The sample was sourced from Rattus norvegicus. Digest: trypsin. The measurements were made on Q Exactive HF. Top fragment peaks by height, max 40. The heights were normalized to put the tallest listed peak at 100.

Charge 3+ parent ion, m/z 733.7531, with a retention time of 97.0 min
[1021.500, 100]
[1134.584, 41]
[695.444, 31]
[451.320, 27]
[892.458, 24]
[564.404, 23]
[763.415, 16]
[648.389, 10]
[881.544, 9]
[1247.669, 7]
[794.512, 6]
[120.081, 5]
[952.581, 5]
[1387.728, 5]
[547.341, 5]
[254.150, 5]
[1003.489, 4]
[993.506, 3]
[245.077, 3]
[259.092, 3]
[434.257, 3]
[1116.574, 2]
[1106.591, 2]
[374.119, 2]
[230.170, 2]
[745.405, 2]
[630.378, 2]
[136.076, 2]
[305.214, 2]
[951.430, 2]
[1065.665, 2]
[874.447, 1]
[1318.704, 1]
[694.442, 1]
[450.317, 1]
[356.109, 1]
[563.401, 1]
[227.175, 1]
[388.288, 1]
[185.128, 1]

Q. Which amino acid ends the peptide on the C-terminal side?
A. K, lysine.

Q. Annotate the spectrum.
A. y(1) 451.320, y(2) 564.404, y(3) 695.444, y(4) 794.512, y(5) 881.544, y(6) 952.581, y(7) 1065.665, b(1) 434.257, b(2) 547.341, b(3) 648.389, b(4) 763.415, b(5) 892.458, b(6) 1021.500, b(7) 1134.584, b(8) 1247.669, b(9) 1318.704, b(3)-H2O 630.378, b(4)-H2O 745.405, b(5)-H2O 874.447, b(6)-H2O 1003.489, b(7)-H2O 1116.574, b(10)-H2O 1387.728, a(6) 993.506, a(7) 1106.591, internal LA 185.128, internal IL 227.175, internal DE 245.077, internal EE 259.092, internal DEE-H2O 356.109, internal DEE 374.119, cleaved tag 305.214

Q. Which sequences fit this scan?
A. (tmtpro)-ELTDEEILASVMIK(tmtpro)
Match confidence: 99%

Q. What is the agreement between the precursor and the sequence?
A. The mass error is +0.4 ppm, as the calculated m/z is 733.7528.

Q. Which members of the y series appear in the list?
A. y1, y2, y3, y4, y5, y6 and y7.